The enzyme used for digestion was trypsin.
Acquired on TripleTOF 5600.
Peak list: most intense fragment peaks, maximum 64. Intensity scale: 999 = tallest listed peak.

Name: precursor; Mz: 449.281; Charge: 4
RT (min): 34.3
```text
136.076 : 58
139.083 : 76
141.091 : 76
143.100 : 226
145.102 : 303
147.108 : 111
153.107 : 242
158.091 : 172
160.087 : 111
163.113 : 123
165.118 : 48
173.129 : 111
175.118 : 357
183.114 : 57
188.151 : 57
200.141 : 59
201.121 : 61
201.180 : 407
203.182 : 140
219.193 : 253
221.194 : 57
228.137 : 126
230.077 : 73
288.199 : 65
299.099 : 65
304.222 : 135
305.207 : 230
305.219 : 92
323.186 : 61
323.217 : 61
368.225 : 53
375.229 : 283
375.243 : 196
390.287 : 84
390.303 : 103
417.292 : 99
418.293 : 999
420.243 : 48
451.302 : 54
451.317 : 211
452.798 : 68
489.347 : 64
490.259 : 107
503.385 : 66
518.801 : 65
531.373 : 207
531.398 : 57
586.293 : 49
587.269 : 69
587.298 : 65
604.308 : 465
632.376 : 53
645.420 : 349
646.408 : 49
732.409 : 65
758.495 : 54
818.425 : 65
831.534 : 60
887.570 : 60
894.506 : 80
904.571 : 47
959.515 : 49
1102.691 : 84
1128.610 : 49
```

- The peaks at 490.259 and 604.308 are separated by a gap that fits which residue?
  The spacing comes out at 114.049. That corresponds to asparagine (N), residue mass 114.043.

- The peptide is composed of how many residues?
  10 residues in total.

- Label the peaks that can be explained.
  158.091 is y1-NH3, 175.118 is y1, 201.121 is internal-SL, 230.077 is internal-ND, 288.199 is y2, 305.207 is tag ion, 375.229 is y3, 390.303 is a1, 418.293 is b1, 490.259 is y4, 503.385 is a2, 518.801 is y6++, 531.373 is b2, 586.293 is y5-H2O, 587.269 is y5-NH3, 604.308 is y5, 632.376 is y8++, 645.420 is b3, 758.495 is b4

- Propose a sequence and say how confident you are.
  * [+304.2054]-LLNLK[+304.2054]NDSLR: 99%

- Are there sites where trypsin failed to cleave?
  Total missed: 1 (after K5).